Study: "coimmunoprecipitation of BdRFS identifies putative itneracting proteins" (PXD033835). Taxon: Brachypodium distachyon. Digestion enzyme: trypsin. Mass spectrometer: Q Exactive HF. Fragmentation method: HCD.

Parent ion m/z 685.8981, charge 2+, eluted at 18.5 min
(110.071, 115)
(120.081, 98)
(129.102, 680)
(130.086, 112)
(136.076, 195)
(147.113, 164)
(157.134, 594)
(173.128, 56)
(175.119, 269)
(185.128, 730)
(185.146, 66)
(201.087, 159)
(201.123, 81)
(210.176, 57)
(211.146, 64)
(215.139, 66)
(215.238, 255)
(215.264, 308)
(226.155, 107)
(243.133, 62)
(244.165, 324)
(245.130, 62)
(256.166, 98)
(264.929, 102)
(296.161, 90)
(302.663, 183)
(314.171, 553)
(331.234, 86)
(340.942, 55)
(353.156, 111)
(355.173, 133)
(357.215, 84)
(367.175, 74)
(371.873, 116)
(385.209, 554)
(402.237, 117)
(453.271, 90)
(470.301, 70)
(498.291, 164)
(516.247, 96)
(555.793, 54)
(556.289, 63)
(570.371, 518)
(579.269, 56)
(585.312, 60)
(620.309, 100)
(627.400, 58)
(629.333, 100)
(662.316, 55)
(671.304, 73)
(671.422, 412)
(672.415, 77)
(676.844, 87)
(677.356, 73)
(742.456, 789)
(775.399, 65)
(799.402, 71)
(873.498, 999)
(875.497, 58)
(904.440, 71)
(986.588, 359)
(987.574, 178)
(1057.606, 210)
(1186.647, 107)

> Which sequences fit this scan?
ALEALMATPGIKR 0.99

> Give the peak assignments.
y(1) +R at 175.12; y(5) at 570.37; y(6) +T at 671.42; y(7) +A at 742.46; y(8) +M at 873.50; y(9) +L at 986.59; b(2) +AL at 185.13; b(3) +E at 314.17; b(4) +A at 385.21; b(5) +L at 498.29; b(6) +M at 629.33; b(3)-H2O at 296.16; a(2) at 157.13; a(4) at 357.22; internal-EA at 201.09; internal-LE-CO at 215.14; internal-LE at 243.13; internal-LM at 245.13